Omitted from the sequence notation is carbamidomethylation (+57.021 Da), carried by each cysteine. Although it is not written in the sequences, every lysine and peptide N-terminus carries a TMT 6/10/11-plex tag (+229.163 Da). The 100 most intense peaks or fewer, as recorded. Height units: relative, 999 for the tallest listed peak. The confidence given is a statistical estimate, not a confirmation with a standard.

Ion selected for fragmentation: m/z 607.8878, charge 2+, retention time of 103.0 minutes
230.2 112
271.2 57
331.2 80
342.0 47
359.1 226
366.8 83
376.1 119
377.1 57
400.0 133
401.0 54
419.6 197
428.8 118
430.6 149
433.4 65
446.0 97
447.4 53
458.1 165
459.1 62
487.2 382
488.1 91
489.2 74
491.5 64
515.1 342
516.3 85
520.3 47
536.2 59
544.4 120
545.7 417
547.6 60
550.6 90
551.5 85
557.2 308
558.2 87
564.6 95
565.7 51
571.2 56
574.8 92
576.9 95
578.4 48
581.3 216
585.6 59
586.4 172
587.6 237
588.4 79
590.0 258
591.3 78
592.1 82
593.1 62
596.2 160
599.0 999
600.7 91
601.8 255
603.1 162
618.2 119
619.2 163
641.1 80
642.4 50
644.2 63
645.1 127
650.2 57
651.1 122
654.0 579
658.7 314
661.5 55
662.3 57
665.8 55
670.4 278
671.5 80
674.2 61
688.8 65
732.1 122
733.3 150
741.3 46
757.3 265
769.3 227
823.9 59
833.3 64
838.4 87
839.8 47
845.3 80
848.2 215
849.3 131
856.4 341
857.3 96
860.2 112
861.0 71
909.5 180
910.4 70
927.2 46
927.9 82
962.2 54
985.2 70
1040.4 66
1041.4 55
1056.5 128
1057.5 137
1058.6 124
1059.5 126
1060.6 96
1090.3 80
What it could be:
1. EVVIVSAIR (firm)
Formula: C52[13C]4H100N13[15N]O15
Precursor error: +1.1 ppm
Peptide ends: one end was not made by the enzyme
Matched peaks: 359.1 (b1 or y3), 428.8 (y8++), 458.1 (b2), 459.1 (b2 iso1), 557.2 (b3), 558.2 (b3 iso1), 599.0 (parent-H2O++), 670.4 (b4), 671.5 (b4 iso1), 757.3 (y7), 838.4 (b6-H2O or y8-H2O), 856.4 (y8), 857.3 (y8 iso1), 909.5 (b7-H2O), 910.4 (b7-H2O iso1), 1040.4 (b8), 1041.4 (b8 iso1)

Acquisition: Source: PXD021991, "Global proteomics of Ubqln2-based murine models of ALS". The study covers Homo sapiens and Mus musculus. Sample details: material: hippocampus; tmt channels: Ubqln2 knockout and wild type littermates mixed; method: TMT10-plex SPS-MS3, Orbitrap Fusion; fraction: 7. The digest was prepared with trypsin. Peptides were fragmented with CID. Fragment masses are of low resolution, good to about 0.5 m/z.